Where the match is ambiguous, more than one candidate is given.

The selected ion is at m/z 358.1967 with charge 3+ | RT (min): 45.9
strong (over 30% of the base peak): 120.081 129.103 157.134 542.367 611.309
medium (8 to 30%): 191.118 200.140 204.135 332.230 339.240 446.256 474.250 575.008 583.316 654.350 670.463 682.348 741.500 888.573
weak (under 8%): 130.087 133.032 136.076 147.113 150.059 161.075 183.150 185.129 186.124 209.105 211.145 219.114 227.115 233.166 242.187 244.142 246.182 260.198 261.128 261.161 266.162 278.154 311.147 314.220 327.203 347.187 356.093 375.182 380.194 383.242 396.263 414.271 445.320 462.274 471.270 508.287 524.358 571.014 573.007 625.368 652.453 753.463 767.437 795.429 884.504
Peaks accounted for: y1 (150.06), y2 (278.15), y4 (462.27), b2 (244.14), b3 (375.18), b4 (474.25), b5 (611.31), b6 (682.35), b7 (795.43), y2-NH3 (261.13), b2-NH3 (227.12), a3 (347.19), a4 (446.26), a5 (583.32), a6 (654.35), a7 (767.44)
Best candidate: SRMVHAIKM
Match probability: 99%
Modifications: none; Elemental formula: C45H81N15O11S2; Precursor error: +0.1 ppm; Explained intensity: 27%; Source protein: Ribosome biogenesis protein BOP1 (BOP1, Q14137); Protein positions: 257-265; Precursor neutral mass: 1071.568 Da; Order not shown by the fragments: S1-R2

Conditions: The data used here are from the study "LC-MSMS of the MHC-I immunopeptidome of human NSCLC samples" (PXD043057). Biological source: Homo sapiens. Recorded for this sample: material: lung tumor tissue; clinical group: non-small cell lung carcinoma; extract: MHC class I immunoprecipitation (W6/32), eluted peptides. There was no protease digestion in this experiment. Measurements were performed with orbitrap as the instrument.